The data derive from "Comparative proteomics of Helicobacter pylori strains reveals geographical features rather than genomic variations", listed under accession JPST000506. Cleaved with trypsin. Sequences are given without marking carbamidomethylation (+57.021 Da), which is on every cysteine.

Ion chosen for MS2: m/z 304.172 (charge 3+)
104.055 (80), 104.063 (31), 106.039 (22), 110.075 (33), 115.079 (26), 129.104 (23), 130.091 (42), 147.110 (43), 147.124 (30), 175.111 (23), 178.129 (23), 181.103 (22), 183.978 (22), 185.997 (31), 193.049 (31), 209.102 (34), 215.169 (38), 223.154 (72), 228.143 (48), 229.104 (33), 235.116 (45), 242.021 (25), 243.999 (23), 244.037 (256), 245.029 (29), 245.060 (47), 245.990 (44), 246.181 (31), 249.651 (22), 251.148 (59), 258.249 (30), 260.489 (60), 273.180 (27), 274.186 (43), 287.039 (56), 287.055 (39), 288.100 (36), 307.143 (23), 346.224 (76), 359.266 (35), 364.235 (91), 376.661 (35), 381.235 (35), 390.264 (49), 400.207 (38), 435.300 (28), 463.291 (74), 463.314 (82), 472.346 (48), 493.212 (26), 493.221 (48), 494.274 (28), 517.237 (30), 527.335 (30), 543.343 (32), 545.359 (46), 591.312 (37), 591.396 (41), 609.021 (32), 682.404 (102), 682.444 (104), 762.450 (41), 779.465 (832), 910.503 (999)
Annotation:
104.055  imm. M
228.143  y5+++
229.104  b2+
273.180  y4++
381.235  y6-H2O++
527.335  y4-H2O+
545.359  y4+
682.404  y5+
762.450  y6-NH3+
779.465  y6+
910.503  precursor+
Top candidate: MPHTLRR
Probability correct: 65%
Competing matches: nothing close